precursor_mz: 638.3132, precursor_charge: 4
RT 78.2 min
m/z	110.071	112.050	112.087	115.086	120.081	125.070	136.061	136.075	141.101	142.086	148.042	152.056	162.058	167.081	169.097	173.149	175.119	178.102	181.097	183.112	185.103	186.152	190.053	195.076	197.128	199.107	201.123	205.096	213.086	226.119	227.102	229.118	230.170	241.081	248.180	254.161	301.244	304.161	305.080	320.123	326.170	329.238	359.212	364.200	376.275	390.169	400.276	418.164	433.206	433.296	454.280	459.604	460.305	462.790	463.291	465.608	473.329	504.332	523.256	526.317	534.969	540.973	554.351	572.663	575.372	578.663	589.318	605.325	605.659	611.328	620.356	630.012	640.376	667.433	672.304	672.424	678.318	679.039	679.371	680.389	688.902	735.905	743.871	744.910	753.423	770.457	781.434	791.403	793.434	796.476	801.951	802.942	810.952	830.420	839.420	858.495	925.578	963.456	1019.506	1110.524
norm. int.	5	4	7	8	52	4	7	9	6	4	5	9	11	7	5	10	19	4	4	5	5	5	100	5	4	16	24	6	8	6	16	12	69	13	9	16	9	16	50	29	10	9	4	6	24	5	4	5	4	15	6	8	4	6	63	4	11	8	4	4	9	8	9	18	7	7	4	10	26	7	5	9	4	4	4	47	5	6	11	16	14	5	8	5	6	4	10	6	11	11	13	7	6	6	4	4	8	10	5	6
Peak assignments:
376.275: y(1)+
433.296: y(2)+
504.332: y(3)+
575.372: y(4)+
672.424: y(5)+
925.578: y(7)+
463.291: y(7)++
605.325: y(14)+++
190.053: b(1)+
305.080: b(2)+
418.164: b(3)+
640.376: y(10)-H3PO4++
688.902: y(11)-H3PO4++
753.423: y(12)-H3PO4++
801.951: y(13)-H3PO4++
858.495: y(14)-H3PO4++
241.081: b(2)-CH4SO+
162.058: a(1)+
390.169: a(3)+
320.123: internal FGD
326.170: internal DLP
433.206: internal DLFG
112.087: R-NH3 immonium
120.081: F immonium
230.170: intact tag
First choice: (ac)-M(ox)DLFGDLPEPERS(ph)PRPAAGK(tmt) (prob. 99%)
Formula: C105[13C]4H174N28[15N]O37PS | Intensity explained: 49% | Cleavages seen: 10 of 19 | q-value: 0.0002 | Order not shown by the fragments: F4-D6, L7-S13, P14-R15

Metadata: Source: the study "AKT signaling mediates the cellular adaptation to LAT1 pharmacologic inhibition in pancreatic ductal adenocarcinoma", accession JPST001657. The sample under study is from Homo sapiens. Protease for the digest: trypsin. The peptides were measured on Q Exactive.